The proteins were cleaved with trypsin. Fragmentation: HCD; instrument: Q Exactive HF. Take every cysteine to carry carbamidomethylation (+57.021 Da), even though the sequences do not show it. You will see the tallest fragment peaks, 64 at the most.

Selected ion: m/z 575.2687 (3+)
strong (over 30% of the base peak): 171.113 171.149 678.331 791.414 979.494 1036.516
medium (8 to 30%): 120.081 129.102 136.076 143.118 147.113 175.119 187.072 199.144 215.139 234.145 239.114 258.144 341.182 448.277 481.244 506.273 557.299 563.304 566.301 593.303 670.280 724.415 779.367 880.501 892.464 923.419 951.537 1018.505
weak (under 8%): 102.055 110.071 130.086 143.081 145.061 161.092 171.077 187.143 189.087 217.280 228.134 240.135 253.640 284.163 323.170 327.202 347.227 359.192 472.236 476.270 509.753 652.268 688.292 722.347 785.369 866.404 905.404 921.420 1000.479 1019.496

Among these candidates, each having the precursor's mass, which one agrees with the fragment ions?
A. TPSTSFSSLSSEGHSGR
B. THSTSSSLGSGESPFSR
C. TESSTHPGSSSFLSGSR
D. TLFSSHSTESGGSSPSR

THSTSSSLGSGESPFSR, candidate B. Matched b and y ions per candidate: 1 for A, 11 for B, 1 for C and 2 for D.

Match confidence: 0.99
Identified fragments: 102.06 [immonium E], 110.07 [immonium H], 120.08 [immonium F], 175.12 [y1], 239.11 [b2], 253.64 [y4++], 506.27 [y4], 509.75 [y10-H2O++], 593.30 [y5], 670.28 [b7-H2O], 688.29 [b7], 722.35 [y6], 779.37 [y7], 866.40 [y8], 905.40 [y9-H2O], 923.42 [y9], 1018.51 [y10-H2O], 1036.52 [y10]
Likely also present: IGSTIDDTISK (2+, m/z 575.30): 147.11 [y1], 171.11 [b2], 234.15 [y2], 258.14 [b3], 347.23 [y3], 359.19 [b4], 448.28 [y4], 563.30 [y5], 678.33 [y6], 791.41 [y7], 892.46 [y8], 979.49 [y9]